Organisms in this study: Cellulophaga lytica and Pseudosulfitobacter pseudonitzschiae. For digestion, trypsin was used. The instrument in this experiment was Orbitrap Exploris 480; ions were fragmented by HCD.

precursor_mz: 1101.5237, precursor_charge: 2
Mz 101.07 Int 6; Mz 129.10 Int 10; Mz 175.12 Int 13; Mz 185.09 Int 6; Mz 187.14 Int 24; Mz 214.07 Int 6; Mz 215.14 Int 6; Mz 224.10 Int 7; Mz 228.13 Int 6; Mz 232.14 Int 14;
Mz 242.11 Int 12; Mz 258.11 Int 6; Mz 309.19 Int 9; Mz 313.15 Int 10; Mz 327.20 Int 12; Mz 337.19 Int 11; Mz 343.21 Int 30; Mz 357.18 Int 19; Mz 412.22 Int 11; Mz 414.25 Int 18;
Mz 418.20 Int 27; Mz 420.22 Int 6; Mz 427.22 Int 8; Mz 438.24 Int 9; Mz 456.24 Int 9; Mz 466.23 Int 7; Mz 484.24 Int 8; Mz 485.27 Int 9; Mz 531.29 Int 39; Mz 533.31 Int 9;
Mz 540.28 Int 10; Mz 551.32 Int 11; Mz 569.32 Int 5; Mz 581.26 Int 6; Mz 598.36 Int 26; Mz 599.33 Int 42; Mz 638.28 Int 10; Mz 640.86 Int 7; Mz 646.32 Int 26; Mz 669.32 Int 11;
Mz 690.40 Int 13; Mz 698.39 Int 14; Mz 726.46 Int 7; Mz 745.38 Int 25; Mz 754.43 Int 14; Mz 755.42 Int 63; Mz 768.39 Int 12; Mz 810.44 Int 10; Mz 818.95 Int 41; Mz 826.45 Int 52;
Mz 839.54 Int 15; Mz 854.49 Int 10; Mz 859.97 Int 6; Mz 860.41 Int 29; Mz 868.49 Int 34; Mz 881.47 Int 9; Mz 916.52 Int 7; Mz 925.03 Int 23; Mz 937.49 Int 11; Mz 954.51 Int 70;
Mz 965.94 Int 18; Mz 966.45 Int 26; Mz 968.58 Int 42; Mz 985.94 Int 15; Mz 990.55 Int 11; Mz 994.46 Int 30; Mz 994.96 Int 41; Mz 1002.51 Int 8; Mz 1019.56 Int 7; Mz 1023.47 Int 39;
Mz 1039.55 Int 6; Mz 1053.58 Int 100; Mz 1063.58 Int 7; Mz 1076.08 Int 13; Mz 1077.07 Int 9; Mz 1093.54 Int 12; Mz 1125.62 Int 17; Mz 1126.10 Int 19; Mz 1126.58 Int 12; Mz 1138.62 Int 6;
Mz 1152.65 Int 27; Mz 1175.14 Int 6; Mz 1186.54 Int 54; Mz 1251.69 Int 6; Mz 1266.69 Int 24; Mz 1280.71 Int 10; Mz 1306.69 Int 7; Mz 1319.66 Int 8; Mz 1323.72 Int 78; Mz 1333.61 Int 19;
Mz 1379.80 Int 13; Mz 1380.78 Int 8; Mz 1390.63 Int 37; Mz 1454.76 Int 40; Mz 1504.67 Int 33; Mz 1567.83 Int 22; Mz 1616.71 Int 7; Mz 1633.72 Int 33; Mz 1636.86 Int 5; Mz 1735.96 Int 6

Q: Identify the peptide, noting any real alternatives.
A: TIGPSIENGFYYDVDLGEGR, near certain

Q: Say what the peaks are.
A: 1186.54 [y10+] | 994.96 [y18++ 13C] | 1023.47 [y9+] | 531.29 [y5+] | 1390.63 [y12+] | 1504.67 [y13+] | 1633.72 [y14+] | 994.46 [y18++] | 860.41 [y8+] | 418.20 [y4+] | 646.32 [y6+] | 966.45 [y17++ 13C] | 745.38 [y7+] | 187.14 [a2+] | 1333.61 [y11+] | 357.18 [internal IEN] | 965.94 [y17++] | 985.94 [y18-NH3++] | 232.14 [y2+] | 175.12 [y1+] | 242.11 [internal GPS] | 551.32 [b6-H2O+] | 438.24 [b5-H2O+] | 456.24 [b5+] | 427.22 [internal PSIE] | 224.10 [internal GPS-H2O] | 215.14 [b2+]

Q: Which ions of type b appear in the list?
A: b2 and b5.